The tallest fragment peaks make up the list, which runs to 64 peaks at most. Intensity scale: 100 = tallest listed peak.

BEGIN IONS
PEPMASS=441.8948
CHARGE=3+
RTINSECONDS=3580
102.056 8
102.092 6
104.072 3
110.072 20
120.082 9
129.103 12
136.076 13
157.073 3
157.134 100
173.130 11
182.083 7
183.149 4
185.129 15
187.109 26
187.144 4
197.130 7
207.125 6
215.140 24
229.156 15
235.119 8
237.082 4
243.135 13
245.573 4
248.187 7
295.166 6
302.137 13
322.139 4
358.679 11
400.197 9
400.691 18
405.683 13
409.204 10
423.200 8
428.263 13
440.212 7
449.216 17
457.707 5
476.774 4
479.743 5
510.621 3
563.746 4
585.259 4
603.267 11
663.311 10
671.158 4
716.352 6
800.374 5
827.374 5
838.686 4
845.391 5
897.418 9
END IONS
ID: AIELPHGSSHLY - 99%
Formula: C60H90N16O18; Calculated monoisotopic mass: 1322.6619 Da; Precursor error: +0.5 ppm; Share of listed intensity explained: 54%; Cleavages seen: 6 of 11; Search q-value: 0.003; Peptide ends: one end was not made by the enzyme
Ions assigned:
mz,ion
157.13,a2
215.14,IE-CO internal
110.07,H immonium
400.69,y7++
449.22,y8++
185.13,b2
243.14,IE internal
136.08,Y immonium
603.27,PHGSSH internal
663.31,y6
897.42,y8
235.12,PH internal
102.06,E immonium
440.21,y8-H2O++
182.08,y1
207.13,PH-CO internal
295.17,y2
800.37,y7

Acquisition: Sample source (organism): Marchantia polymorpha. Protein cleavage by trypsin. Acquisition: HCD on Q Exactive.